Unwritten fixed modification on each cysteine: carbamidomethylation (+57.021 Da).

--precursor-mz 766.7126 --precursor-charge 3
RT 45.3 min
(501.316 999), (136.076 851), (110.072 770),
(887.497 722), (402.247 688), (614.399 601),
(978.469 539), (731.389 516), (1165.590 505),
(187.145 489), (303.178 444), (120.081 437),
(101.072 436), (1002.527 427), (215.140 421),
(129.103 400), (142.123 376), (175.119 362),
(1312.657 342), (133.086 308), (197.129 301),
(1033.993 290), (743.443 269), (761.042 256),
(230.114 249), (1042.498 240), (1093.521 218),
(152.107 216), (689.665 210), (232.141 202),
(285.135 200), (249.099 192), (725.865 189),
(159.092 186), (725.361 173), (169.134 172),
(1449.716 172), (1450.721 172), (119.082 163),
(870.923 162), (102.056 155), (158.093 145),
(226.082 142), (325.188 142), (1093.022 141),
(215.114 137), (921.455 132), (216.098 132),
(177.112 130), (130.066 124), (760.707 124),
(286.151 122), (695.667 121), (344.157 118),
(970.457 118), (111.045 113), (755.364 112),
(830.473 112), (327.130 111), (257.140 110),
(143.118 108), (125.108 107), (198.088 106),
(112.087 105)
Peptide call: LTQNTYQHFYDGSEIVVAGR
Confidence: 99%
Modifications: none | Elemental formula: C102H152N28O33 | From protein: Inter-alpha-trypsin inhibitor heavy chain H3 (ITIH3, Q06033) | Taxon: Homo sapiens | Neutral mass: 2297.116 Da | Order taken from the database: Y6-Q7
What each peak is:
101.072  imm Q
102.056  imm E
110.072  imm H
112.087  imm R-NH3
120.081  imm F
136.076  imm Y
158.093  y1-NH3
175.119  y1
187.145  a2
197.129  b2-H2O
198.088  int(NT-H2O)
215.114  y2-NH3
215.140  b2
216.098  int(NT)
230.114  int(TQ)
232.141  y2
257.140  int(HF-CO)
285.135  int(HF)
286.151  y3-NH3
303.178  y3
325.188  b3-H2O
344.157  int(TQN)
402.247  y4
501.316  y5
614.399  y6
725.361  y13^2
725.865  y13^2 isotope
743.443  y7
760.707  precursor-H2O^3
761.042  precursor-NH3^3
830.473  y8
870.923  y15^2
887.497  y9
921.455  y16^2
978.469  y17^2
1002.527  y10
1033.993  b18^2
1042.498  y18^2
1093.022  y19^2
1093.521  y19^2 isotope
1165.590  y11
1312.657  y12
1449.716  y13
1450.721  y13 isotope

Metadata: Sample source (organism): Homo sapiens. The sample: material: plasma; extract: strong anion exchange eluate, 1.6 M NaCl, chondroitinase ABC; method: Q Exactive, HCD. Fragmentation method: HCD.